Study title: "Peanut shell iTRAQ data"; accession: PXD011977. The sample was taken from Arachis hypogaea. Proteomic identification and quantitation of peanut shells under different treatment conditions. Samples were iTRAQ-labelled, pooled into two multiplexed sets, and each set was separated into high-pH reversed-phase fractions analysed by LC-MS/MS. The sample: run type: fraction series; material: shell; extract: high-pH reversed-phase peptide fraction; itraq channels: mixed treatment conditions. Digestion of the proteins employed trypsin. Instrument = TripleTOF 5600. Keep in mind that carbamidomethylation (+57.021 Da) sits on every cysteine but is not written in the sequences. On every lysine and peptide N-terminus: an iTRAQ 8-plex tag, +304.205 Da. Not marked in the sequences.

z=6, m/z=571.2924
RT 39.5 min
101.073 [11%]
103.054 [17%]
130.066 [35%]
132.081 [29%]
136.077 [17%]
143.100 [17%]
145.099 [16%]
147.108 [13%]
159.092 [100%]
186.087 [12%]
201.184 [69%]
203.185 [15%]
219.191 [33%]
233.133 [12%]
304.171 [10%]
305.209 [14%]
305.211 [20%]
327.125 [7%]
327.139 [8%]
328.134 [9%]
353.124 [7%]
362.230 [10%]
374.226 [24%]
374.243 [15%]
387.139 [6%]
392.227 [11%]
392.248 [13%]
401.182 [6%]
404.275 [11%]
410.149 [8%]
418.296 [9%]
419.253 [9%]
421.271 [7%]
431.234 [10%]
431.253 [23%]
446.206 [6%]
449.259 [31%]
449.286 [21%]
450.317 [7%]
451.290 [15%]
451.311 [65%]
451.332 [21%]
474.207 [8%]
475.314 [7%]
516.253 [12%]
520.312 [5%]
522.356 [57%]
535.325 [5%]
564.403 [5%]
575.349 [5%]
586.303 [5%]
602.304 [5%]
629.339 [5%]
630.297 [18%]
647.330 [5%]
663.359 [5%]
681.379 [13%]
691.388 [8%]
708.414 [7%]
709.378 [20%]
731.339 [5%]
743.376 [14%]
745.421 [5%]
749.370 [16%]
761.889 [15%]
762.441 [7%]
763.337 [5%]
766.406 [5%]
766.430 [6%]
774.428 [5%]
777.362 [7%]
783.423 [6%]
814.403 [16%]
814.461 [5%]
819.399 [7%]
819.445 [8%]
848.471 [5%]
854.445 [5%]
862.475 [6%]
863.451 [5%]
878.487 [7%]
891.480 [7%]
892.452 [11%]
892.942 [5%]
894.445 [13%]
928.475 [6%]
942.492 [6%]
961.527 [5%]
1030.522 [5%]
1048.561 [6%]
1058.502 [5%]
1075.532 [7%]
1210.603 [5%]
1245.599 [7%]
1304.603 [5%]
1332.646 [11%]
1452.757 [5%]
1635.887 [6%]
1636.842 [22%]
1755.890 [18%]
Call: SGPYGQIFRPDNFVFGQSGAGNNWAK
P(correct): 90%
Monoisotopic mass: 3421.7417 Da
Precursor mass error: -9.0 ppm
Explained intensity: 35%
Backbone bonds with an ion: 10 of 25
Precursor neutral mass: 3421.711 Da
Peak assignments: y1 451.311, y2 522.356, b1 392.248, b2 449.259, b4 709.378, b5 766.406, b6 894.445, b11++ 761.889, b12 1636.842, b13++ 892.452, b2-H2O 431.253, a2 421.271, a4 681.379, int. GAG 186.087, int. FRPD 516.253, imm Y 136.077, imm W 159.092, whole tag 305.211